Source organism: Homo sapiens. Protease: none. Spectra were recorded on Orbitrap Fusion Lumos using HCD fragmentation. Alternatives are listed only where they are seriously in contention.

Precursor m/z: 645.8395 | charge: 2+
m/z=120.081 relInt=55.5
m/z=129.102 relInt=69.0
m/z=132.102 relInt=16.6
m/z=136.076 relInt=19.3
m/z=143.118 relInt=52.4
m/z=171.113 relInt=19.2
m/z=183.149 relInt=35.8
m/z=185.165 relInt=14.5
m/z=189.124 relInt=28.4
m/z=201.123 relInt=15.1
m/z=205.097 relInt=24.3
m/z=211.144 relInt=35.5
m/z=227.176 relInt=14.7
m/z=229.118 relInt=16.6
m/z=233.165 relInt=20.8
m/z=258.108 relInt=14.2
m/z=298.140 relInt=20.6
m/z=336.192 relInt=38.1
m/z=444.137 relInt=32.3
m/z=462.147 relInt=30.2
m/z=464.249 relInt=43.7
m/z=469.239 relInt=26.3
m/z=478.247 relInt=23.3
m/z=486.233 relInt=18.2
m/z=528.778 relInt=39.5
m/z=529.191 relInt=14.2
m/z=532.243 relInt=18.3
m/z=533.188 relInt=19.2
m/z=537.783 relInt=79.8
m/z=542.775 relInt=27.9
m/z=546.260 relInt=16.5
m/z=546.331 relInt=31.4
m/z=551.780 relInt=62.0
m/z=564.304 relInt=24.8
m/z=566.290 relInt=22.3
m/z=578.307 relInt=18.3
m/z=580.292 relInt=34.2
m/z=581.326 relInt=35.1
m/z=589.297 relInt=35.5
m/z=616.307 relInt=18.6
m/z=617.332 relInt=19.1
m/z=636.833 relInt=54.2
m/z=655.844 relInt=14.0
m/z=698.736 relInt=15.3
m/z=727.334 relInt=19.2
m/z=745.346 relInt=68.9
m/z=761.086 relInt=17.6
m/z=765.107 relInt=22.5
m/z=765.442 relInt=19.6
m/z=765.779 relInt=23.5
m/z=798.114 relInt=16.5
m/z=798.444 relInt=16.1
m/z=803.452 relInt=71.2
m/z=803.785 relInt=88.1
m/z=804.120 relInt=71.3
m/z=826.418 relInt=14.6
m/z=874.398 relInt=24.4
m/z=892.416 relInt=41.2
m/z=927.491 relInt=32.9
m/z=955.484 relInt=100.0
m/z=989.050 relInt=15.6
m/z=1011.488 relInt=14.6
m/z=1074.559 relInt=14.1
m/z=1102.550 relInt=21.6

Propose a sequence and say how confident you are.
ESDRKEPLFGI 99%

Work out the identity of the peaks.
ion	m/z
imm(F)	120.081
y_1	132.102
y_2-H2O	171.113
y_2	189.124
y_3	336.192
b_8-H2O 2+	469.239
b_8 2+	478.247
b_9-H2O 2+	542.775
y_5	546.331
b_9 2+	551.780
b_10 2+	580.292
y_10 2+	581.326
b_5	616.307
precursor-H2O 2+	636.833
b_6-H2O	727.334
b_6	745.346
a_8	927.491
b_8	955.484
a_9	1074.559
b_9	1102.550

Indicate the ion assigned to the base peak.
It is b_8 at m/z 955.484: the first 8 residues (ESDRKEPL), charge 1+.

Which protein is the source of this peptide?
Carbamoyl-phosphate synthase [ammonia], mitochondrial (CPS1, P31327), residues 283 to 293.